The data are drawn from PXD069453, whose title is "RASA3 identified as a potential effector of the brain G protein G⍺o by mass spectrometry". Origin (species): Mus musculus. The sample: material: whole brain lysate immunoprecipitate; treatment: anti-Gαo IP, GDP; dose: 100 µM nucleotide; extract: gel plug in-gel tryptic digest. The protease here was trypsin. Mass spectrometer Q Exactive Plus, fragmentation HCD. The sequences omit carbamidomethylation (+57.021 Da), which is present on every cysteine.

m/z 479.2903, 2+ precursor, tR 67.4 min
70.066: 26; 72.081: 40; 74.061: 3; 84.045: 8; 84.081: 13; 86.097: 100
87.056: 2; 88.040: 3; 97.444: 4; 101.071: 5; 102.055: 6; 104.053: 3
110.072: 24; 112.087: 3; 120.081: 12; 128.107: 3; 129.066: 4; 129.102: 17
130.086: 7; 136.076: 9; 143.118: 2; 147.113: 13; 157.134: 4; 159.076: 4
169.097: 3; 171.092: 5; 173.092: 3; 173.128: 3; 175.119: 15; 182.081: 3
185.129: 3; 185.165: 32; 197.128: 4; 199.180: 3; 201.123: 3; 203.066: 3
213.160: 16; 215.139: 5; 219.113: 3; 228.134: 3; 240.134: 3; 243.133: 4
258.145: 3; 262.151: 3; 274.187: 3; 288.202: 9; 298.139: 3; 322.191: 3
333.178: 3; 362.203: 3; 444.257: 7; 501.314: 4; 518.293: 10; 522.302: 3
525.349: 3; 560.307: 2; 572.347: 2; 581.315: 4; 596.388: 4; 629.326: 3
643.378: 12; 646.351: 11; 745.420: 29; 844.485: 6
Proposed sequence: IVVQTELR
How sure: 0.99
PTMs: none
Chemical formula: C42H76N12O13
Calculated mass: 956.5655 Da
Cleavages seen: 6 of 7
Protein: TRPM8 channel-associated factor 1 (Tcaf1, Q8BNE1)
Residues: 301-308
Protein's organism: Mus musculus
Neutral mass: 956.566 Da
Residues whose order the peaks leave open: T5-E6
Fragment matches:
mz,ion
72.08,imm(V)
74.06,imm(T)
84.05,imm(E-H2O)
86.10,imm(L/I)
101.07,imm(Q)
102.06,imm(E)
112.09,imm(R-NH3)
175.12,y1
185.17,a2
213.16,b2
215.14,EL-CO internal
228.13,VQ internal
243.13,EL internal
288.20,y2
518.29,y4
629.33,y5-NH3
646.35,y5
745.42,y6
844.49,y7